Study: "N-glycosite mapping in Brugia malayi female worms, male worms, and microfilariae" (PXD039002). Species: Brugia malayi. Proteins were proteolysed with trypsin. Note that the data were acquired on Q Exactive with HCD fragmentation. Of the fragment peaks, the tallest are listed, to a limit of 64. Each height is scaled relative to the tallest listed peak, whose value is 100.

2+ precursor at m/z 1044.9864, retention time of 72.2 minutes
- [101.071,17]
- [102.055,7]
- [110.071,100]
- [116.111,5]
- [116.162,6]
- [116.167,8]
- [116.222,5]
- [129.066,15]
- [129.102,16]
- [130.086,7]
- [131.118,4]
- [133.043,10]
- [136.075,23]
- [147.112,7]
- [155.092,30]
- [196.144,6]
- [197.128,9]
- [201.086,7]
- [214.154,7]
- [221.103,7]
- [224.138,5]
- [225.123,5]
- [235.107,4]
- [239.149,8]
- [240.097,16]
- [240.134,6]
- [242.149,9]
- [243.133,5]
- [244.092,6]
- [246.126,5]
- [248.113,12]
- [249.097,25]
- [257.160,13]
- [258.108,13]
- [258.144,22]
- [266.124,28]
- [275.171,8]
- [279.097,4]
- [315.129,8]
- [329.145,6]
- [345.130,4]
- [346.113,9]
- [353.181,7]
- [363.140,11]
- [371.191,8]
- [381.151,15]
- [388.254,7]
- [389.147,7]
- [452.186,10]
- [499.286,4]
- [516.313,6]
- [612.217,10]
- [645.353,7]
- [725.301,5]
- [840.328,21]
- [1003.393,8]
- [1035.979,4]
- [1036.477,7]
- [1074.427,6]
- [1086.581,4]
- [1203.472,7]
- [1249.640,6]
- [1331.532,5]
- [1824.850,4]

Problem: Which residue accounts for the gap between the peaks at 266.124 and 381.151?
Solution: The match is aspartate (D): gap 115.027, residue mass 115.027.

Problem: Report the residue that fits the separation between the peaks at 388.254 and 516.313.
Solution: The spacing of 128.059 matches glutamine (Q), whose residue mass is 128.059.

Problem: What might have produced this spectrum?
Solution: HQDAC(+57.02)LDYAEQIEQLQK [almost certain]

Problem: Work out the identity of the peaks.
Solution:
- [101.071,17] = imm(Q)
- [102.055,7] = imm(E)
- [110.071,100] = imm(H)
- [116.111,5] = ?
- [116.162,6] = ?
- [116.167,8] = ?
- [116.222,5] = ?
- [129.066,15] = ?
- [129.102,16] = y1-18
- [130.086,7] = y1-17
- [131.118,4] = ?
- [133.043,10] = imm(C(cam))
- [136.075,23] = imm(Y)
- [147.112,7] = y1
- [155.092,30] = ?
- [196.144,6] = ?
- [197.128,9] = ?
- [201.086,7] = AE internal
- [214.154,7] = QI-28 internal
- [221.103,7] = ?
- [224.138,5] = ?
- [225.123,5] = IE-18 internal
- [235.107,4] = YA internal
- [239.149,8] = ?
- [240.097,16] = EQ-18 internal
- [240.134,6] = ?
- [242.149,9] = QI internal
- [243.133,5] = IE internal
- [244.092,6] = QD internal
- [246.126,5] = ?
- [248.113,12] = b2-18
- [249.097,25] = b2-17
- [257.160,13] = y2-18
- [258.108,13] = EQ internal
- [258.144,22] = y2-17
- [266.124,28] = b2
- [275.171,8] = y2
- [279.097,4] = DY internal
- [315.129,8] = QDA internal
- [329.145,6] = AEQ internal
- [345.130,4] = ?
- [346.113,9] = ?
- [353.181,7] = EQI-18 internal
- [363.140,11] = b3-18
- [371.191,8] = EQI internal
- [381.151,15] = b3
- [388.254,7] = y3
- [389.147,7] = C(+57.02)LD internal
- [452.186,10] = b4
- [499.286,4] = y4-17
- [516.313,6] = y4
- [612.217,10] = b5
- [645.353,7] = y5
- [725.301,5] = b6
- [840.328,21] = b7
- [1003.393,8] = b8
- [1035.979,4] = precursor-18^2
- [1036.477,7] = precursor-17^2
- [1074.427,6] = b9
- [1086.581,4] = y9
- [1203.472,7] = b10
- [1249.640,6] = y10
- [1331.532,5] = b11
- [1824.850,4] = ?

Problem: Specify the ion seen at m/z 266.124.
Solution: m/z 266.124 is labelled b2, which refers to the first 2 residues (HQ), charge 1+.

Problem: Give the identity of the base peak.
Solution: The peak at m/z 110.071 comes from imm(H), that is, the immonium ion of histidine.

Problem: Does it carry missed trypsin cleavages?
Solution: None.

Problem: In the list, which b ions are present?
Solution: b2, b3, b4, b5, b6, b7, b8, b9, b10 and b11.